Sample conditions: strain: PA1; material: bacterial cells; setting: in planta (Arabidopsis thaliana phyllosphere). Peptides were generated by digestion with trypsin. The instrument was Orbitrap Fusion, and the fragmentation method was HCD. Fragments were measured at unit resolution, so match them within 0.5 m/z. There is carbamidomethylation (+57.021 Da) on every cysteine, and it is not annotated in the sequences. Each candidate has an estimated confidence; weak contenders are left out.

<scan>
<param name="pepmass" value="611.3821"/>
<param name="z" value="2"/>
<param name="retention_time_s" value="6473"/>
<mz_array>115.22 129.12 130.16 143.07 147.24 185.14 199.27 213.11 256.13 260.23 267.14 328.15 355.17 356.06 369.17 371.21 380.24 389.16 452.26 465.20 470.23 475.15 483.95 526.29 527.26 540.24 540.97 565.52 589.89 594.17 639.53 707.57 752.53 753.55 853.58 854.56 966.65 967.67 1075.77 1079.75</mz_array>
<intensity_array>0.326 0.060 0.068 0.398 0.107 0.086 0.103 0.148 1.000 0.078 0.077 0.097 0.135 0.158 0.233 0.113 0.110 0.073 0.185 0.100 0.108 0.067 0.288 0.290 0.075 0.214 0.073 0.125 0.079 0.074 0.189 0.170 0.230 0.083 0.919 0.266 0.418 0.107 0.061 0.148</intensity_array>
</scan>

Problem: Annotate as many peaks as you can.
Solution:
147.24 → y1
260.23 → y2
389.16 → y3
526.29 → y4
639.53 → y5
752.53 → y6
853.58 → y7
966.65 → y8
483.95 → y8++
1079.75 → y9
143.07 → b1
256.13 → b2
369.17 → b3
470.23 → b4
1075.77 → b9
129.12 → y1-H2O
130.16 → y1-NH3
371.21 → y3-H2O
452.26 → b4-H2O
565.52 → b5-H2O
115.22 → a1
527.26 → y4 M+1
753.55 → y6 M+1
854.56 → y7 M+1
967.67 → y8 M+1

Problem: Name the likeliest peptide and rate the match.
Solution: {"[Carbamyl]-VLITLLHELK": "fairly confident, 85%", "other": "doubtful, 15%"}

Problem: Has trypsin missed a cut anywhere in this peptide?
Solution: Missed cleavages: none.

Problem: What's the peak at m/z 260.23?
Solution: Assignment for m/z 260.23: y2, i.e. the last 2 residues (LK), charge 1+.

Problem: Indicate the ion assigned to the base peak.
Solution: Ion b2 is the peak at m/z 256.13: the first 2 residues (VL), charge 1+.